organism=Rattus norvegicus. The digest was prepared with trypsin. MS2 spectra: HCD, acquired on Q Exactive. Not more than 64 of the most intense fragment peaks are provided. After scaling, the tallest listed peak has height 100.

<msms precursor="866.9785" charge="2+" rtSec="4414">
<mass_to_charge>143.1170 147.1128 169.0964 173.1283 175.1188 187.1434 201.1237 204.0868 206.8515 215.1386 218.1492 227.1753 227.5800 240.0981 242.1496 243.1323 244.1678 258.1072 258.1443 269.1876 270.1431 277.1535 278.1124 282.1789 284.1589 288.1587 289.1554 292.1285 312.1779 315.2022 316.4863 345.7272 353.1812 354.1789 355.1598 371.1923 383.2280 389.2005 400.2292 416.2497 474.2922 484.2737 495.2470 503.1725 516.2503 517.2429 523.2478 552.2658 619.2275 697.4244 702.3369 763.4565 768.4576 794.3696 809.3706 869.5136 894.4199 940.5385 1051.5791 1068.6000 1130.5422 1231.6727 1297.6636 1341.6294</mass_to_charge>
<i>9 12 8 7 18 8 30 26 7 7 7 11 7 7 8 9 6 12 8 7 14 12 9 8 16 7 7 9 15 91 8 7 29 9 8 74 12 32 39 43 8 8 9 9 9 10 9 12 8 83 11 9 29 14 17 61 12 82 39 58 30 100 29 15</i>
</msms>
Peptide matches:
- ISSTLYQATAPALTPAK, very high, 99%
PTMs: none | Molecular formula: C78H129N19O25 | Error: +1.0 ppm | Share of listed intensity explained: 63%
Peak labels: {"147.1128": "y1", "169.0964": "internal AP", "173.1283": "a2", "187.1434": "internal TL-28", "201.1237": "b2", "215.1386": "internal TL", "218.1492": "y2", "270.1431": "b3-18", "277.1535": "internal LY", "282.1789": "internal PAL", "288.1587": "b3", "292.1285": "internal YQ", "315.2022": "y3", "371.1923": "b4-18", "383.2280": "internal PALT", "389.2005": "b4", "416.2497": "y4", "484.2737": "b5-18", "697.4244": "y7", "768.4576": "y8", "869.5136": "y9", "940.5385": "y10", "1051.5791": "y11-17", "1068.6000": "y11", "1231.6727": "y12"}